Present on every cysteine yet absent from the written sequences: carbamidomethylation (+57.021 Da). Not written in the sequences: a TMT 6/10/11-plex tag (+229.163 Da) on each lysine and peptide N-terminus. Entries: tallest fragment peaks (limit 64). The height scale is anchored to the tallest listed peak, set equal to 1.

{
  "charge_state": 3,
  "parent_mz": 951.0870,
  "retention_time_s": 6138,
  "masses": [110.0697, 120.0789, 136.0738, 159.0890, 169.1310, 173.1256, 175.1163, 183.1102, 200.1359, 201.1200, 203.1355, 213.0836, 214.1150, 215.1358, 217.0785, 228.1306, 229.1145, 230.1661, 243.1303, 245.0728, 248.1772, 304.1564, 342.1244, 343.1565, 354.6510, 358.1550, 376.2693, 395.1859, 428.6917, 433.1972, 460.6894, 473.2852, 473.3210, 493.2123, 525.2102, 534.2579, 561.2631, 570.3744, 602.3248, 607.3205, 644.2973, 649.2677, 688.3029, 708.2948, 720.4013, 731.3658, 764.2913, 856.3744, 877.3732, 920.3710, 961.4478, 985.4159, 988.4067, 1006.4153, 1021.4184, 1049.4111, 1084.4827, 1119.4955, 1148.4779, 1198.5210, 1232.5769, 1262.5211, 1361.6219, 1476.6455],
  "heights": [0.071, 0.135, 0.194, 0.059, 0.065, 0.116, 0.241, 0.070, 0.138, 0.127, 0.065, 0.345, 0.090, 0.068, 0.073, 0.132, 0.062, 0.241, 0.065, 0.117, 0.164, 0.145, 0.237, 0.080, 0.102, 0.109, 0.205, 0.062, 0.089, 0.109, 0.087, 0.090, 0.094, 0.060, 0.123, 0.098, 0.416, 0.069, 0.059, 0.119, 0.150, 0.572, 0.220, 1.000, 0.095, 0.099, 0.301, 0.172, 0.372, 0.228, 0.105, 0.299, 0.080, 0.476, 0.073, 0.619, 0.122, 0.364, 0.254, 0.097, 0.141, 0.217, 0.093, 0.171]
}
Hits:
- ESDM(ox)PDEVNIDELLELDSEEER, probability 0.99
Mods: oxidation on M4; Precursor mass error: -14.4 ppm; Intensity explained: 76%; Protein match: Protein phosphatase 1 regulatory subunit 14A (Ppp1r14a, Q91VC7); Taxon: Mus musculus; Neutral mass: 2850.239 Da; Residues whose order the peaks leave open: E1-D3, P5-D6, S18-E19
Annotated peaks:
| m/z | ion |
|---|---|
| 175.1163 | y1 |
| 304.1564 | y2 |
| 433.1972 | y3 |
| 649.2677 | y5 |
| 764.2913 | y6 |
| 877.3732 | y7 |
| 1006.4153 | y8 |
| 1119.4955 | y9 |
| 1232.5769 | y10 |
| 1361.6219 | y11 |
| 1476.6455 | y12 |
| 561.2631 | b3 |
| 708.2948 | b4 |
| 920.3710 | b6 |
| 1049.4111 | b7 |
| 1148.4779 | b8 |
| 1262.5211 | b9 |
| 988.4067 | y8-H2O |
| 644.2973 | b4-CH4SO |
| 856.3744 | b6-CH4SO |
| 985.4159 | b7-CH4SO |
| 1084.4827 | b8-CH4SO |
| 1198.5210 | b9-CH4SO |
| 1021.4184 | a7 |
| 200.1359 | internal-NI-CO |
| 201.1200 | internal-EV-CO |
| 213.0836 | internal-PD |
| 214.1150 | internal-VN |
| 215.1358 | internal-EL-CO |
| 217.0785 | internal-SE |
| 228.1306 | internal-NI |
| 229.1145 | internal-EV |
| 243.1303 | internal-EL |
| 245.0728 | internal-DE |
| 342.1244 | internal-PDE |
| 343.1565 | internal-EVN |
| 358.1550 | internal-IDE |
| 230.1661 | intact tag |

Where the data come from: The sample comes from Mus musculus. Conditions of this sample: run type: fraction series; material: striatum; mixed conditions: vehicle + L-dopa and sitagliptin + L-dopa; fraction: fraction 11. Proteins were cut into peptides with trypsin. The peptide ions were fragmented by HCD; the mass spectrometer was Orbitrap Exploris 240.